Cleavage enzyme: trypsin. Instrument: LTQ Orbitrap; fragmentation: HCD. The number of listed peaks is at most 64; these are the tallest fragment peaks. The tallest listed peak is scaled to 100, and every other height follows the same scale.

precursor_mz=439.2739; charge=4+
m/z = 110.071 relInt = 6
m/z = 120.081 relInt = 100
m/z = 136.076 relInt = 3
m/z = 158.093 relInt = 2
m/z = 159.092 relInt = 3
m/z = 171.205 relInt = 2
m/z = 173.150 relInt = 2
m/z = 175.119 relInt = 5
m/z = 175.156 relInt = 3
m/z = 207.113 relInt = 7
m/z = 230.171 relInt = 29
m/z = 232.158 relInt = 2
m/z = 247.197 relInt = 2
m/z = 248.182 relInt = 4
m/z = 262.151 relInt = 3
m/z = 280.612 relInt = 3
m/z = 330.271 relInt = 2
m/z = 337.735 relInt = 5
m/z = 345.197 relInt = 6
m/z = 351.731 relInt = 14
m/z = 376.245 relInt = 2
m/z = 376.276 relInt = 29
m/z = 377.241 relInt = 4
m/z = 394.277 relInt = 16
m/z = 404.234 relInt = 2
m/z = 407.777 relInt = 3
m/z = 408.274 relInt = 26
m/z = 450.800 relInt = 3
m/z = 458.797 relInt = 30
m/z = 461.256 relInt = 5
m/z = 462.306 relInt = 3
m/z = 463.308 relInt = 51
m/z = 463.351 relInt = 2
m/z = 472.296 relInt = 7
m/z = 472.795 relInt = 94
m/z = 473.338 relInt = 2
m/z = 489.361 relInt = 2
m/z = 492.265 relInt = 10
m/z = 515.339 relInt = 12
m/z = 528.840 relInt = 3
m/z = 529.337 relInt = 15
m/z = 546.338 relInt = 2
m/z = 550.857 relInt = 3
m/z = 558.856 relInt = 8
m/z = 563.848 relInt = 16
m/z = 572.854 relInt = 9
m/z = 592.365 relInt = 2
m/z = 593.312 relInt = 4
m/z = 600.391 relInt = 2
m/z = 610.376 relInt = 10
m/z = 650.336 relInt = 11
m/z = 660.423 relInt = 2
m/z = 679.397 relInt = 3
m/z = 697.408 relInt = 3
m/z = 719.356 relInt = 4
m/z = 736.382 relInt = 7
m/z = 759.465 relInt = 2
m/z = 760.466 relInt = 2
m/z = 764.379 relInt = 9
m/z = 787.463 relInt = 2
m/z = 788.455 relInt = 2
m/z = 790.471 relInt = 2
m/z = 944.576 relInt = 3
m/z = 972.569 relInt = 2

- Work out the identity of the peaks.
  y1 +K[+229.1629] at 376.276 | y2 +S at 463.308 | y2^2+ at 232.158 | y3 +F at 610.376 | y4 +S at 697.408 | b1 +[+229.1629]-D at 345.197 | b2^2+ +K[+229.1629] at 351.731 | b3^2+ +L at 408.274 | b4 +E at 944.576 | b4^2+ at 472.795 | b5^2+ +L at 529.337 | b6^2+ +S at 572.854 | y3-H2O at 592.365 | y4-H2O at 679.397 | b6-H2O^2+ at 563.848 | internal K[+229.1629]LE at 600.391 | immonium F at 120.081 | whole tag at 230.171

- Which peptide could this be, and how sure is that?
  1) [+229.1629]-DK[+229.1629]LELSFSK[+229.1629] (prob. 0.99)

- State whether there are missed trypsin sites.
  Yes: after K2 (1 in all).

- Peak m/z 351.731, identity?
  You are looking at b2^2+ at m/z 351.731, which corresponds to the first 2 residues (DK), charge 2+.